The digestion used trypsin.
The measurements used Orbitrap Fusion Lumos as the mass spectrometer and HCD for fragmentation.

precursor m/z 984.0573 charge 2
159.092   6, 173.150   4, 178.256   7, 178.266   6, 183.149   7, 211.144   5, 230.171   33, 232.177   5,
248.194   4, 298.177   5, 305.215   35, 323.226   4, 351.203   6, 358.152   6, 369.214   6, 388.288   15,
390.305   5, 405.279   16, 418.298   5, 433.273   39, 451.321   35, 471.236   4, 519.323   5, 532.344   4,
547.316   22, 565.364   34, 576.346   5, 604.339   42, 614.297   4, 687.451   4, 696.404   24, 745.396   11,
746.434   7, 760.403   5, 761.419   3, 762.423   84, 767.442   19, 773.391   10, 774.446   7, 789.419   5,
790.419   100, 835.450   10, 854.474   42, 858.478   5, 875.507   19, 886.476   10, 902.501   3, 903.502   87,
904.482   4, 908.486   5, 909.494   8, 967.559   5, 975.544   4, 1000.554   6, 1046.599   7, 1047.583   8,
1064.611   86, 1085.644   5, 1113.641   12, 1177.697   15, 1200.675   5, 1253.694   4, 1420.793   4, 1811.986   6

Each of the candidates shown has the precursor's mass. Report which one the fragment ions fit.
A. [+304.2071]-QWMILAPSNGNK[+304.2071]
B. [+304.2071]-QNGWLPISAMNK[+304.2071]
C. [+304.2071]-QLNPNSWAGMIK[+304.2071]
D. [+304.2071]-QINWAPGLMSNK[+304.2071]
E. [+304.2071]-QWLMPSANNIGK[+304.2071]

The peptide is [+304.2071]-QNGWLPISAMNK[+304.2071] (B). Counting the matched b and y ions gives 4 for A, 17 for B, 2 for C, 3 for D and 2 for E.

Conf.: confident
Labelled peaks:
b4	790.419
b5	903.502
y7	1064.611
a4	762.423
b3	604.339
y5	854.474
b1	433.273
intact tag	305.215
y1	451.321
y2	565.364
y3	696.404
b2	547.316
y4	767.442
a5	875.507
a1	405.279
y8	1177.697
b7	1113.641
b4-NH3	773.391
b5-NH3	886.476
y7-NH3	1047.583
int LP-CO	183.149
y7-H2O	1046.599
int NGW	358.152
imm W	159.092
int PISA	369.214
b6	1000.554
a2	519.323
int LP	211.144
a3	576.346
a7	1085.644
int PIS	298.177
b8	1200.675
y6	967.559
b9-H2O	1253.694
int PISAMN	614.297
int NGWL	471.236
precursor-NH3++	975.544
y10	1420.793